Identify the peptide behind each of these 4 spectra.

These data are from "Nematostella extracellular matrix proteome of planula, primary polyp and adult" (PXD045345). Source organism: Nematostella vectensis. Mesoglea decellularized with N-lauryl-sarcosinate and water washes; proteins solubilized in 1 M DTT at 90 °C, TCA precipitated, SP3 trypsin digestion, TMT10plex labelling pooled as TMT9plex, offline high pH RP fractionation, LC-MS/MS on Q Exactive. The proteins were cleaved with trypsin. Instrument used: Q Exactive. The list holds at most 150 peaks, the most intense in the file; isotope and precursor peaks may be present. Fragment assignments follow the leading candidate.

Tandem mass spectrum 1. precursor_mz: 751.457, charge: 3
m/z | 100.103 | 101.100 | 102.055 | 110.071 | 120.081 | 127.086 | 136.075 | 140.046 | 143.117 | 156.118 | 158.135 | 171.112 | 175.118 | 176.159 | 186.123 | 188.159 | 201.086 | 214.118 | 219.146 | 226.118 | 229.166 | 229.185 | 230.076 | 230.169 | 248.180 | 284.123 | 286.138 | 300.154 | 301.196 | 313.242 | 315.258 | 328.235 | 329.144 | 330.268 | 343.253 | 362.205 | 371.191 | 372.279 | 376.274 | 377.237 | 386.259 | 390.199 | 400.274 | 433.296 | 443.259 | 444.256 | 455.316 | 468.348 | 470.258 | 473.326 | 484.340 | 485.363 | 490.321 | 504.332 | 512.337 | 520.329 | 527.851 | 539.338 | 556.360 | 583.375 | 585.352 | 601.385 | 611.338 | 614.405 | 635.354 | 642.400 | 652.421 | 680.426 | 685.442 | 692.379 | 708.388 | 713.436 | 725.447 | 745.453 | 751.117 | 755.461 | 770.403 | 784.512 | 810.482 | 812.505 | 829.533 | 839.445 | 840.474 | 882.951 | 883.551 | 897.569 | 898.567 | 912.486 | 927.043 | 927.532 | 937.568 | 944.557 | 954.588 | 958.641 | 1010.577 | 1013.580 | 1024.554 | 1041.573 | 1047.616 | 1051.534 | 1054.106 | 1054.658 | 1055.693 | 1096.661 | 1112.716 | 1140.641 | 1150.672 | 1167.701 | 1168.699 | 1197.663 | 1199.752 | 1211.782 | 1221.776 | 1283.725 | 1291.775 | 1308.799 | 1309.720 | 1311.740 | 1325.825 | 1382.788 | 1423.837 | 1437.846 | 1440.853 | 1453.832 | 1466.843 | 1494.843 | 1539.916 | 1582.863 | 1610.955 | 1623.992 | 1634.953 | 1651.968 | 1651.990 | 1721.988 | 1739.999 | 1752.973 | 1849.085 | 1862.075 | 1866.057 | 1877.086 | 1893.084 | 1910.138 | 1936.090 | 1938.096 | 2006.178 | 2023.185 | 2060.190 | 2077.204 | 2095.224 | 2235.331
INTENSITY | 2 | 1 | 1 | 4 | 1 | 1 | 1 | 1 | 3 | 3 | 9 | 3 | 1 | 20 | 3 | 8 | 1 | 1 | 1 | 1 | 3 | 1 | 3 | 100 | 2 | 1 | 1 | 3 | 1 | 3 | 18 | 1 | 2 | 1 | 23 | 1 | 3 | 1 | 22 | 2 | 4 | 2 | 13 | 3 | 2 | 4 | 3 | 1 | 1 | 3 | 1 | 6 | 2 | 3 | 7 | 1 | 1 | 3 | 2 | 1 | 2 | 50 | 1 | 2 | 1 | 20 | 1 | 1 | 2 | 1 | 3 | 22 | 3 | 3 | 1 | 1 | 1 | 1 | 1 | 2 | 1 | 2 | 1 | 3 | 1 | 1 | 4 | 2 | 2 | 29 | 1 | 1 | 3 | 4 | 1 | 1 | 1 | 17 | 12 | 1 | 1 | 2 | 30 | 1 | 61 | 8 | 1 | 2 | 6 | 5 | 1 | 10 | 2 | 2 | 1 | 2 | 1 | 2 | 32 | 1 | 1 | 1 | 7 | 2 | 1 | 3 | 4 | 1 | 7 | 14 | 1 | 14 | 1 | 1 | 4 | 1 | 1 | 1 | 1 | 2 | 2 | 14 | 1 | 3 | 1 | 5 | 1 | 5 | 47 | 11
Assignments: 376.27: y1 +K[TMT6plex]; 504.33: y2 +Q; 601.39: y3 +P; 301.20: y3²⁺; 958.64: y4 +K[TMT6plex]; 1055.69: y5 +P; 1112.72: y6 +G; 1211.78: y7 +V; 1325.83: y8 +N; 1440.85: y9 +D; 1539.92: y10 +V; 1610.96: y11 +A; 1740.00: y12 +E; 927.04: y13²⁺ +I; 343.25: b1 +[TMT6plex]-I; 400.27: b2 +G; 642.40: b4 +IE; 713.44: b5 +A; 812.51: b6 +V; 927.53: b7 +D; 1041.57: b8 +N; 1140.64: b9 +V; 1197.66: b10 +G; 1651.97: b12 +PK[TMT6plex]; 1877.09: b14 +PQ; 583.38: y3-H2O; 1308.80: y8-NH3; 1423.84: y9-NH3; 1721.99: y12-H2O; 1893.08: y14-NH3; 1024.55: b8-NH3; 1634.95: b12-NH3; 315.26: a1; 372.28: a2; 485.36: a3; 614.41: a4; 685.44: a5; 784.51: a6; 1013.58: a8; 1849.09: a14; 745.45: precursor-H2O³⁺; 143.12: int GI-CO; 171.11: int GI; 186.12: int NV-CO; 201.09: int EA; 214.12: int NV; 226.12: int PQ; 230.08: int DN; 286.14: int AVD; 300.15: int GIE; 329.14: int VDN; 371.19: int GIEA; 455.32: int PK[TMT6plex]; 512.34: int GPK[TMT6plex]; 680.43: int PK[TMT6plex]PQ; 102.06: imm(E); 230.17: whole tag
Suggested sequence: [TMT6plex]-IGIEAVDNVGPK[TMT6plex]PQK[TMT6plex] - confident, 99%
Monoisotopic mass: 2251.3509 Da
Observed mass: 2251.349 Da

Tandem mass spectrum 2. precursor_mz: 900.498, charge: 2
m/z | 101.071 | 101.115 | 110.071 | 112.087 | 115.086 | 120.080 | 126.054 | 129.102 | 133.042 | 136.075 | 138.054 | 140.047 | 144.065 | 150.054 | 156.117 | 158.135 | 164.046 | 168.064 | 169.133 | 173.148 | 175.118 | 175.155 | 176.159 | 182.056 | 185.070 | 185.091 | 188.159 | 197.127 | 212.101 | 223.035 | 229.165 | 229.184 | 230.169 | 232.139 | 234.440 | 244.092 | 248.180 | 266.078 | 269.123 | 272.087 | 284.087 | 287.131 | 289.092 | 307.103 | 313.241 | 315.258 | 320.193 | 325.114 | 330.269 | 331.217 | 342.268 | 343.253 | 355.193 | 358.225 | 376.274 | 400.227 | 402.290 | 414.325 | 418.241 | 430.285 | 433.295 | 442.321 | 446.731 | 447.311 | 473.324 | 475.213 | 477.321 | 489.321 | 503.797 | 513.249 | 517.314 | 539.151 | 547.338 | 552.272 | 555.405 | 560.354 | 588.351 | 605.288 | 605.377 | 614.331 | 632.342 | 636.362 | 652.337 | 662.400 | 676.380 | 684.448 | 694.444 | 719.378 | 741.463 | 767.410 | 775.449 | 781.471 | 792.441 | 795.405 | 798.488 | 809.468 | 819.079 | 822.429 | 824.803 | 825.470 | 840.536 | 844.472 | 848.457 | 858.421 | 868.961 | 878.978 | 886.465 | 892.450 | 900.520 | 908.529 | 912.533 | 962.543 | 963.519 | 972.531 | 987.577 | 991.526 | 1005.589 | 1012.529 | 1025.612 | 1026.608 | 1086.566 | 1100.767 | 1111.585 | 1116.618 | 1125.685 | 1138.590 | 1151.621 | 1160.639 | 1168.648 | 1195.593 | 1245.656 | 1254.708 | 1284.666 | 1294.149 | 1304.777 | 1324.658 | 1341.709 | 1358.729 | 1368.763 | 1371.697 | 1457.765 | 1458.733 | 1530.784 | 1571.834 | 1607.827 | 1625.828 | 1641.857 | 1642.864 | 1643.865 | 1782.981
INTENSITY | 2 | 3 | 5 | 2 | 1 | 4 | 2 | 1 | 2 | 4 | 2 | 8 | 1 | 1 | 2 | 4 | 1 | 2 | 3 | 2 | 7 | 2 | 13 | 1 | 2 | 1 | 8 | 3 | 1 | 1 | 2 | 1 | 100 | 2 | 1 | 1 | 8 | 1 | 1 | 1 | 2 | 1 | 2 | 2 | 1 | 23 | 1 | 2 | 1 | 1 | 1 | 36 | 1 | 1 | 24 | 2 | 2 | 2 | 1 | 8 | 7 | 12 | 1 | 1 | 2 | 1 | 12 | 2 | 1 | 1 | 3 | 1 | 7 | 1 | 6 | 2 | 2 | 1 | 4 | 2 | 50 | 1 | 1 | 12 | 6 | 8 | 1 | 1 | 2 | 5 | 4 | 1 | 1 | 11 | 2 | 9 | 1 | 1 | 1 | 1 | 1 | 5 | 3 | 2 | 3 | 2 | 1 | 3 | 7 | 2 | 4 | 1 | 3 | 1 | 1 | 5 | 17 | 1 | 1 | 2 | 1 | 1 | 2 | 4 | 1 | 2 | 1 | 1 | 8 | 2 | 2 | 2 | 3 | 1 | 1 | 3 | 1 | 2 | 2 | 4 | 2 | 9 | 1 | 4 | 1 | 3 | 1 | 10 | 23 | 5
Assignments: 376.27: y1 +K[TMT6plex]; 477.32: y2 +T; 605.38: y3 +Q; 662.40: y4 +G; 809.47: y5 +F; 908.53: y6 +V; 1005.59: y7 +P; 1168.65: y8 +Y; 343.25: b1 +[TMT6plex]-L; 430.29: b2 +S; 517.31: b3 +S; 632.34: b4 +D; 795.41: b5 +Y; 892.45: b6 +P; 991.53: b7 +V; 1138.59: b8 +F; 588.35: y3-NH3; 792.44: y5-NH3; 987.58: y7-H2O; 1151.62: y8-NH3; 614.33: b4-H2O; 315.26: a1; 402.29: a2; 489.32: a3; 767.41: a5; 269.12: int GQT-H2O; 287.13: int GQT; 475.21: int DYPV; 101.07: imm(Q); 120.08: imm(F); 136.08: imm(Y); 230.17: whole tag
Suggested sequence: [TMT6plex]-LSSDYPVFGQTK[TMT6plex] - confident, 99%
Monoisotopic mass: 1798.9871 Da
Species: Nematostella vectensis
Observed mass: 1798.981 Da

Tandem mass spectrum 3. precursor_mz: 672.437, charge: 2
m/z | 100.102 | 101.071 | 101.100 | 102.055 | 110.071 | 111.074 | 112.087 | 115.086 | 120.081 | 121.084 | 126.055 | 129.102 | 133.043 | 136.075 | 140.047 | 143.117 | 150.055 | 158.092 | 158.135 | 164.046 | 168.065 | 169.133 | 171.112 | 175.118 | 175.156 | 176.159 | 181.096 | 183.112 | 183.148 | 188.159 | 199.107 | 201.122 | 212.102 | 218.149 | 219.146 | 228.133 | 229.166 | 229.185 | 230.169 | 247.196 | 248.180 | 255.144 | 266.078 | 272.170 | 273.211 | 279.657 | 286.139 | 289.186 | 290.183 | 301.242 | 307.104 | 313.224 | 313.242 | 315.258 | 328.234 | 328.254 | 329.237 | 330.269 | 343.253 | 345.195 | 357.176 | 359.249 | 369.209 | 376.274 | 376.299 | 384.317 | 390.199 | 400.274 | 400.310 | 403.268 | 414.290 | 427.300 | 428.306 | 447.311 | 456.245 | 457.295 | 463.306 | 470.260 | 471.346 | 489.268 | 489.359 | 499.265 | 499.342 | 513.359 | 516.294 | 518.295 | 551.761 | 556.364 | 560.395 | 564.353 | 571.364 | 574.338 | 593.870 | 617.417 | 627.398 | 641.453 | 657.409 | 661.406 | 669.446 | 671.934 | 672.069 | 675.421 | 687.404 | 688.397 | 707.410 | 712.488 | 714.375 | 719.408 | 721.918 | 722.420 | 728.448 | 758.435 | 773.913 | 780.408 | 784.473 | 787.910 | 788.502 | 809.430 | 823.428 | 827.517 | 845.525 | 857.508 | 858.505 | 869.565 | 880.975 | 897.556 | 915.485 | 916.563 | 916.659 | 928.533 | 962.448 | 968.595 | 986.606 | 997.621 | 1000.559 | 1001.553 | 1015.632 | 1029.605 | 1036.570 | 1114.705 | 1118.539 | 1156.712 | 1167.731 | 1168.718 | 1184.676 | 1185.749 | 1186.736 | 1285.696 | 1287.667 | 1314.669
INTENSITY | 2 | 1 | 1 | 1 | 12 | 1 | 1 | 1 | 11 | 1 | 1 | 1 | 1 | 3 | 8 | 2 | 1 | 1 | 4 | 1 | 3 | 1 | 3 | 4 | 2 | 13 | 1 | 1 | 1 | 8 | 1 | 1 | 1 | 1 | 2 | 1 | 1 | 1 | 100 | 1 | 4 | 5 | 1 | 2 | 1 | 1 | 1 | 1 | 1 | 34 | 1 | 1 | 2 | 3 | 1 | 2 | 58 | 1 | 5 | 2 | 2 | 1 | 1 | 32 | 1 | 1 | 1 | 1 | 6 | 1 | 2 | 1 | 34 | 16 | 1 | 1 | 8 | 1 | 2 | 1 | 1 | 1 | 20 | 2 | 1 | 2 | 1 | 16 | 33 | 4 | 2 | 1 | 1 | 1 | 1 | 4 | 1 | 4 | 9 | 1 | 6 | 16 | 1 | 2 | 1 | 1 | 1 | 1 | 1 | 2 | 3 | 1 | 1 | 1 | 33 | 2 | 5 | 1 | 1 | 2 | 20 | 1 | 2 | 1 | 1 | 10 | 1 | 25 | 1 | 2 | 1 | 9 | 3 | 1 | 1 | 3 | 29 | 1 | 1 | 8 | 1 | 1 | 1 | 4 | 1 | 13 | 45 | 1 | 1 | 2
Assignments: 376.27: y1 +K[TMT6plex]; 447.31: y2 +A; 560.40: y3 +L; 675.42: y4 +D; 788.50: y5 +I; 845.53: y6 +G; 916.56: y7 +A; 1015.63: y8 +V; 329.24: b1 +[TMT6plex]-V; 428.31: b2 +V; 499.34: b3 +A; 556.36: b4 +G; 669.45: b5 +I; 784.47: b6 +D; 897.56: b7 +L; 968.60: b8 +A; 359.25: y1-NH3; 657.41: y4-H2O; 827.52: y6-H2O; 997.62: y8-H2O; 301.24: a1; 400.31: a2; 471.35: a3; 641.45: a5; 869.57: a7; 143.12: int VA-CO; 171.11: int VA; 228.13: int VAG; 286.14: int GID; 357.18: int AGID; 230.17: whole tag
Suggested sequence: [TMT6plex]-VVAGIDLAK[TMT6plex] - confident, 99%
Monoisotopic mass: 1342.8590 Da
Species: Nematostella vectensis
Observed mass: 1342.859 Da

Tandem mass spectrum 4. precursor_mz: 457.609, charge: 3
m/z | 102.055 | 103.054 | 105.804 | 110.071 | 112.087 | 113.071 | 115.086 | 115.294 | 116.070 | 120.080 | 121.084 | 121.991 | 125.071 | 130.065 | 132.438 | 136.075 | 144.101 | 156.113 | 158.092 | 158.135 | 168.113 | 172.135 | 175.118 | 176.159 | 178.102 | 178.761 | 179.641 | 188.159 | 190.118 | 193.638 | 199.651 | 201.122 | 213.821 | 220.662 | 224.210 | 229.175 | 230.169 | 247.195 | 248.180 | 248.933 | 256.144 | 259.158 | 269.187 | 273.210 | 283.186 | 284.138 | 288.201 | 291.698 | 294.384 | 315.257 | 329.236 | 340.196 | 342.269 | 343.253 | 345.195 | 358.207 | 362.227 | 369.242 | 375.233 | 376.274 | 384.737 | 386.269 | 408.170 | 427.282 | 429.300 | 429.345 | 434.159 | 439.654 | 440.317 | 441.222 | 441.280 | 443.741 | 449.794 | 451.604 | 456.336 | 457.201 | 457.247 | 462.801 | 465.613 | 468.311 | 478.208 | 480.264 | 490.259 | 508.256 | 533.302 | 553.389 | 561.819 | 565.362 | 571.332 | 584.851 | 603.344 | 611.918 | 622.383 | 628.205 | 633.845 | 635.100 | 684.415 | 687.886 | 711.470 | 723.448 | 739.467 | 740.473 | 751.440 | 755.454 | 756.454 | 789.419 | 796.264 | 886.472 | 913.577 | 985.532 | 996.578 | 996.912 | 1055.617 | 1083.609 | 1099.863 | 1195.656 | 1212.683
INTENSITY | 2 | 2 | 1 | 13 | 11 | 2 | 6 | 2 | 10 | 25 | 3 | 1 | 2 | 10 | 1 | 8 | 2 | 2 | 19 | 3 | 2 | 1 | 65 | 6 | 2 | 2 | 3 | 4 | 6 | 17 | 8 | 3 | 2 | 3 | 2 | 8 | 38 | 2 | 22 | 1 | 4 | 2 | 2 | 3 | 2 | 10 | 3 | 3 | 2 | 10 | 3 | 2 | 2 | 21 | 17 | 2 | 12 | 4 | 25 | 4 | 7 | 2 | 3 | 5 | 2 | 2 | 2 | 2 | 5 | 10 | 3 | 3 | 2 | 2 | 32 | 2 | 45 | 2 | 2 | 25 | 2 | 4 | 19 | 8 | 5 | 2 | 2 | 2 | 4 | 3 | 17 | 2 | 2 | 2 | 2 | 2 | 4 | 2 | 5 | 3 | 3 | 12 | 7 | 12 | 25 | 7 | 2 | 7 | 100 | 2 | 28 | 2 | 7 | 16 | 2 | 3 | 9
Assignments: 175.12: y1 +R; 288.20: y2 +L; 375.23: y3 +S; 490.26: y4 +D; 603.34: y5 +L; 789.42: y6 +W; 886.47: y7 +P; 443.74: y7²⁺; 386.27: b1 +[TMT6plex]-R; 193.64: b1²⁺; 291.70: b3²⁺ +VP; 384.74: b4²⁺ +W; 441.28: b5²⁺ +L; 996.58: b6 +D; 1083.61: b7 +S; 158.09: y1-NH3; 358.21: y3-NH3; 468.31: b2-NH3; 565.36: b3-NH3; 283.19: b3-NH3²⁺; 751.44: b4-NH3; 533.30: b7-H2O²⁺; 1055.62: a7; 451.60: precursor-H2O³⁺; 112.09: imm(R-NH3); 230.17: whole tag
Suggested sequence: [TMT6plex]-RVPWLDSLR - confident, 99%
Monoisotopic mass: 1369.8033 Da
Observed mass: 1369.805 Da